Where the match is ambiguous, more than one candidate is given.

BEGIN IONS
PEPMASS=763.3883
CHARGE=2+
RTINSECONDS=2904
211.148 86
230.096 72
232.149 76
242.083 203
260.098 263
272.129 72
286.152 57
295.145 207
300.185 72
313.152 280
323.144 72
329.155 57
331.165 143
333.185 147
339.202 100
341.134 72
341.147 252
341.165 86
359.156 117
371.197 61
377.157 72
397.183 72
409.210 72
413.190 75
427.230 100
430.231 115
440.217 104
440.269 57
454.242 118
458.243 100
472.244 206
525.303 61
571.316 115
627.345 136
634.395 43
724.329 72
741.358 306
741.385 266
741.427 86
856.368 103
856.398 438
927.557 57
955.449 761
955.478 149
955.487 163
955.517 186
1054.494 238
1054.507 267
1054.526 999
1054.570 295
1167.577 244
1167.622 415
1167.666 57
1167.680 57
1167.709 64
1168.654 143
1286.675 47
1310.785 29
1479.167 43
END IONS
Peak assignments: 232.149 [y2] | 242.083 [b3-18] | 260.098 [b3] | 295.145 [int(FF)] | 331.165 [a4] | 333.185 [y3] | 341.147 [b4-18] | 359.156 [b4] | 454.242 [b5-18] | 472.244 [b5] | 571.316 [b6] | 627.345 [y5] | 724.329 [y6-17] | 741.358 [y6] | 856.398 [y7] | 955.449 [y8] | 1054.526 [y9] | 1167.622 [y10]
Peptide: GDSVIVVDNFFTGR
Match probability: 99%
Modified residues: none
Elemental formula: C68H104N18O22
Mass error: +3.1 ppm
Measured neutral mass: 1524.762 Da
Residues the ladder does not order: G1-S3, G13-R14

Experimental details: Species listed for the study: Arabidopsis thaliana and Zea mays. The study compares the proteomes of ER and Golgi membranes isolated by flotation centrifugation from etiolated maize coleoptiles and young Arabidopsis leaves, focusing on cell wall synthesis enzymes. Maize Golgi membranes were further separated by free-flow electrophoresis into fractions to examine how the proteins are distributed across them. The digestion used trypsin. Measurements were performed with TripleTOF 5600 as the instrument.